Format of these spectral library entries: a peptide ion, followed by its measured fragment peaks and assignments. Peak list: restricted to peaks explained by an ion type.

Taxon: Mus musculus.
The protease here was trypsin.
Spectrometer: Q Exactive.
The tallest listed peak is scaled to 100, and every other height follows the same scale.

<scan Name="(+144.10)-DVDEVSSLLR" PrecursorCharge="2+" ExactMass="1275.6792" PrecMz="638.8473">
<peak_mz>145.108 158.093 175.119 260.136 271.176 288.203 359.205 474.232 575.351 603.273 674.419 702.343 803.463 858.395 918.490 1017.558</peak_mz>
<int>100 11 64 54 14 26 14 41 19 31 23 12 45 11 35 39</int>
<ann>"tag ion" "y1-NH3" "y1" "b1" "y2-NH3" "y2" "b2" "b3" "y5" "b4" "y6" "b5" "y7" "b7-H2O" "y8" "y9"</ann>
</scan>
ID confidence: 99%

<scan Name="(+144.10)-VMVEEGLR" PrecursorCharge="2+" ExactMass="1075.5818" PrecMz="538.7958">
<peak_mz>145.108 158.092 175.119 216.182 244.178 271.176 328.198 345.225 375.217 474.269 603.311 702.378 789.397 833.419</peak_mz>
<int>97 33 100 14 19 12 14 55 14 19 21 29 10 94</int>
<ann>"tag ion" "y1-NH3" "y1" "a1" "b1" "y2-NH3" "y3-NH3" "y3" "b2" "y4" "y5" "y6" "b6" "y7"</ann>
</scan>
ID confidence: 99%